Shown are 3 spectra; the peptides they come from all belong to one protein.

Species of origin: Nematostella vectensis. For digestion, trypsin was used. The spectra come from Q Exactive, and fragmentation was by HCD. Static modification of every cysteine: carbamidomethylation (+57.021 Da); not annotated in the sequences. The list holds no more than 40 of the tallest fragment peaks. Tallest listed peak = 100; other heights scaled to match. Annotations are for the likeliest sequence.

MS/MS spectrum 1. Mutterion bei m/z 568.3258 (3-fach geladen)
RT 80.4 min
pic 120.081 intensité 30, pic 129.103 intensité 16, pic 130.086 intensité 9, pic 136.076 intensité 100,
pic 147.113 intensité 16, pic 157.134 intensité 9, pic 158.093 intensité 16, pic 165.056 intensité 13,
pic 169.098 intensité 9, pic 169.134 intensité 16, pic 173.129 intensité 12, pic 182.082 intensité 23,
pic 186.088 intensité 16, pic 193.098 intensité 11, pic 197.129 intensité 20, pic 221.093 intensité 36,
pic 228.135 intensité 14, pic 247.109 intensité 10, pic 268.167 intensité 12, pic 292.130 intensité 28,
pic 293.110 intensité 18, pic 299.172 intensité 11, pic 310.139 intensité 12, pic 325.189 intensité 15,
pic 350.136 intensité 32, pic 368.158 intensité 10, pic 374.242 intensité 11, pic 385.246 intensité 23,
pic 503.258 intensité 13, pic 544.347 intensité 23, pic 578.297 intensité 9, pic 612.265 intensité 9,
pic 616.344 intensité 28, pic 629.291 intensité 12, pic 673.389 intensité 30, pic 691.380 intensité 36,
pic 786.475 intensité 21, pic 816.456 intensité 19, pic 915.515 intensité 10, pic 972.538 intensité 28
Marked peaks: y1-H2O = 129.103, y1-NH3 = 130.086, y1 = 147.113, b3 = 368.158, y5 = 503.258, b5 = 578.297, y6 = 616.344, b6 = 691.380, y8 = 816.456
Proposed peptides:
1) TEHPLLPVTVINGGQK	almost certain, 99%

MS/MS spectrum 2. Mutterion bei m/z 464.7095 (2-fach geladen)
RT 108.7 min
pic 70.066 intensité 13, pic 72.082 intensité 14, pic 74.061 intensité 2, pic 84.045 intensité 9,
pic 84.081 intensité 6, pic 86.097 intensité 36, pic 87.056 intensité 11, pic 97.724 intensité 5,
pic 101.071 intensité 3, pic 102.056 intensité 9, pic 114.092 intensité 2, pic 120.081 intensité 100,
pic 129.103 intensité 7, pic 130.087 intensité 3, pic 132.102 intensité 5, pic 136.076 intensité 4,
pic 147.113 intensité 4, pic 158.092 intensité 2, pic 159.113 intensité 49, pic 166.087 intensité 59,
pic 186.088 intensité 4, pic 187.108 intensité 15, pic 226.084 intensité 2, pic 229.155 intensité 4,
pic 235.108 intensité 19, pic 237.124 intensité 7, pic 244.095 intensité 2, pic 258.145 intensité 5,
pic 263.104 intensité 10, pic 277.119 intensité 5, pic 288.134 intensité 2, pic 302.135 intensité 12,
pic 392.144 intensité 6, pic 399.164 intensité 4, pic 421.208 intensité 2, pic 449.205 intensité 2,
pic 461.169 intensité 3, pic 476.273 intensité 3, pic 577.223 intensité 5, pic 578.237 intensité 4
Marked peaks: imm. V = 72.082, imm. E-H2O = 84.045, imm. N = 87.056, imm. E = 102.056, imm. F = 120.081, internal NA-CO = 158.092, a2 = 159.113, y1 = 166.087, internal NA = 186.088, b2 = 187.108, internal EN-H2O = 226.084, internal DF-CO = 235.108, y2 = 237.124, internal EN = 244.095, internal DF = 263.104, internal FE = 277.119, b3 = 302.135, internal DFE = 392.144, a4 = 421.208, b4 = 449.205
Proposed peptides:
1) SVDFENAF	almost certain, 98%

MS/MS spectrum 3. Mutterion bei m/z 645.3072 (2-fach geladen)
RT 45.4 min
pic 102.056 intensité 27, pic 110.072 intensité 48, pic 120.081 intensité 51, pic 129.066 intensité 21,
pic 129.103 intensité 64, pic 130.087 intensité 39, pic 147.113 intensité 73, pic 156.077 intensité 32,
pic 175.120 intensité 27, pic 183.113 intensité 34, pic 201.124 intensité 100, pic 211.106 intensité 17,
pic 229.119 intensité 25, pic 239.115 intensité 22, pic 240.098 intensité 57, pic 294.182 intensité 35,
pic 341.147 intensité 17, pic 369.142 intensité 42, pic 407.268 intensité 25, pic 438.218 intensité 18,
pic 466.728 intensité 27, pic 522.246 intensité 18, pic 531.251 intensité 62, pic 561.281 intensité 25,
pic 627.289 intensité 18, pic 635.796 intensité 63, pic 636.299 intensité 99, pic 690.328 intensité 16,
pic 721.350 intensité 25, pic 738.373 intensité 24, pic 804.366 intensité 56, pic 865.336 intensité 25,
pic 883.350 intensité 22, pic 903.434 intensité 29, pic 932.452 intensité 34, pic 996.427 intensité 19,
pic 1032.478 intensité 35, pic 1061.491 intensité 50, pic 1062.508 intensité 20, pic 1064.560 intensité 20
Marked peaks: a1 = 102.056, imm. H = 110.072, imm. F = 120.081, y1-H2O = 129.103, y1-NH3 = 130.087, y1 = 147.113, a2 = 201.124, b2-H2O = 211.106, b2 = 229.119, y2 = 294.182, b6 2+ = 341.147, y3 = 407.268, y7 2+ = 438.218, y8 2+ = 466.728, y9-H2O 2+ = 522.246, y9 2+ = 531.251, precursor-H2O 2+ = 636.299, y6-NH3 = 721.350, y6 = 738.373, b8-H2O = 865.336, b8 = 883.350, y8 = 932.452, b9 = 996.427, y9 = 1061.491
Proposed peptides:
1) EVEGHESDLFK	almost certain, 99%

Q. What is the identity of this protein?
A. Gelsolin-like domain-containing protein (NEMVEDRAFT_v1g243391, A7S7K4).

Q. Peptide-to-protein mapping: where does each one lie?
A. EVEGHESDLFK (127-137), TEHPLLPVTVINGGQK (343-358), SVDFENAF (359-366).

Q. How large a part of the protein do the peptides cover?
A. Out of 366 residues, 35; that is 10%.